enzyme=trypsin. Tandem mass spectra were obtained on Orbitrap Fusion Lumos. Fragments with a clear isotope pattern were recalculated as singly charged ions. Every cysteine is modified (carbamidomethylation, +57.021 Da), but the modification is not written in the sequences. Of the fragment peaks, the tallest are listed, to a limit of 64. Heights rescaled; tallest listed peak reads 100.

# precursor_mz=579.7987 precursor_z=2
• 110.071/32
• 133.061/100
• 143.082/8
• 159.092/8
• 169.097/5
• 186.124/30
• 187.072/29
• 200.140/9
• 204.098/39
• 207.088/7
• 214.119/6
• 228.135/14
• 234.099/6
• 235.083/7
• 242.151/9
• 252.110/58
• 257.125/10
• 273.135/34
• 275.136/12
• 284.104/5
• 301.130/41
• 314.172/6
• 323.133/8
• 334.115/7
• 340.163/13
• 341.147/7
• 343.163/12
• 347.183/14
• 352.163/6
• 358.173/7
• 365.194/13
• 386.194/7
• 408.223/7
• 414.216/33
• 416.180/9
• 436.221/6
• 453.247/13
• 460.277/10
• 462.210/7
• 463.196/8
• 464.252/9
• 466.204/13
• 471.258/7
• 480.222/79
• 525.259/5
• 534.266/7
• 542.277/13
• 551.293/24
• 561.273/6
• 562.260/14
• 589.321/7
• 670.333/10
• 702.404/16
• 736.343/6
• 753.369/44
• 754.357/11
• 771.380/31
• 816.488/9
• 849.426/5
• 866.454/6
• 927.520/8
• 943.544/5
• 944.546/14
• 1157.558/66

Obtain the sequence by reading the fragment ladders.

Precursor m/z = 579.7987, charge = 2+, neutral mass = 1157.583 Da.

y series, read from the C-terminus, beginning at water plus a proton (19.018):
y1 133.061: +114.043 = N
y2 204.098: +71.037 = A
y3 275.136: +71.038 = A
Gap from the last y ion to MH+: 883.45 = a gap, not read here

b series, reading in from the N-terminus, initial value a proton (1.007):
b2 301.130: +300.123 = a gap, perhaps H + Y, or N + W
b3 414.216: +113.086 = L/I
b4 542.277: +128.061 = Q
b5 670.333: +128.056 = Q
b6 771.380: +101.047 = T

Given the precursor mass, the b ion at 771.380 and the y ion at 275.136 break bonds that are 113.08 apart: L/I

Putting the steps together: [300.123]LQQTLAAN. This is not a full sequence. I and L are not distinguished.

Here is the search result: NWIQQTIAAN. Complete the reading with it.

The gap of 300.123 is NW, calculated 300.122.
Peptide mass: 1157.583 Da (calculated).

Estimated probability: 0.99
Ions assigned: y1 = 133.061 | imm(W) = 159.092 | y2-NH3 = 187.072 | y2 = 204.098 | y3-H2O = 257.125 | a2 = 273.135 | y3 = 275.136 | b2-NH3 = 284.104 | b2 = 301.130 | internal-QQT-H2O = 340.163 | internal-QQT = 358.173 | b3 = 414.216 | y5-H2O = 471.258 | b4 = 542.277 | b5 = 670.333 | b6-H2O = 753.369 | b6-NH3 = 754.357 | b6 = 771.380 | b7-H2O = 866.454